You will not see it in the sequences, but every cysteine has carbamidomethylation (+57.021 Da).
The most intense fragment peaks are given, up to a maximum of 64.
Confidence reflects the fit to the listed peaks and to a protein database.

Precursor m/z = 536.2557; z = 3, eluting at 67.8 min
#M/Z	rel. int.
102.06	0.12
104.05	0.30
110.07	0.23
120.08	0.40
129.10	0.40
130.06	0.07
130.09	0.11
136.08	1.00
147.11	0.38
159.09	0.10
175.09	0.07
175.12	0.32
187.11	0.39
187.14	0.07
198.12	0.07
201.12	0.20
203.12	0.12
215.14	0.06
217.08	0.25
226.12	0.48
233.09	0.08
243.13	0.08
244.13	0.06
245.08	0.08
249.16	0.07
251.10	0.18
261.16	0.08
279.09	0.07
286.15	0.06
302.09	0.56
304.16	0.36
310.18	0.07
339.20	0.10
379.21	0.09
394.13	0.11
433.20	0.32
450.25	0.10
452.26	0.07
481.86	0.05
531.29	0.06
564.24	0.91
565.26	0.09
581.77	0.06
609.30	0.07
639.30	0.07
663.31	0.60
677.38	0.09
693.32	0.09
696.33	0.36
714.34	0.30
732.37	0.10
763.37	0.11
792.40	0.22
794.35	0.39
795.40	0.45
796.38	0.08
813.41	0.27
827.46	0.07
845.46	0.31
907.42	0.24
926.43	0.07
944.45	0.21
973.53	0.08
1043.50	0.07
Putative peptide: EALRDEVMVMEER
Posterior probability: 99%
Modified residues: none; Chemical formula: C65H111N19O24S2; Theoretical neutral mass: 1605.7491 Da; Matched intensity: 42%; Bond coverage: 7 of 12
Peak identities: 102.06 is a1 | 104.05 is M immonium | 175.12 is y1 | 217.08 is DE-CO internal | 245.08 is DE internal | 286.15 is y2-H2O | 304.16 is y2 | 433.20 is y3 | 452.26 is b4-H2O | 564.24 is y4 | 663.31 is y5 | 696.33 is b6-H2O | 714.34 is b6 | 794.35 is y6 | 795.40 is b7-H2O | 796.38 is b7-NH3 | 813.41 is b7 | 926.43 is b8-H2O | 944.45 is b8

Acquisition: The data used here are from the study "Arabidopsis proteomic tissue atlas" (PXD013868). Organism: Arabidopsis thaliana. Digestion enzyme: trypsin. Fragmentation by HCD; spectra measured on Q Exactive HF.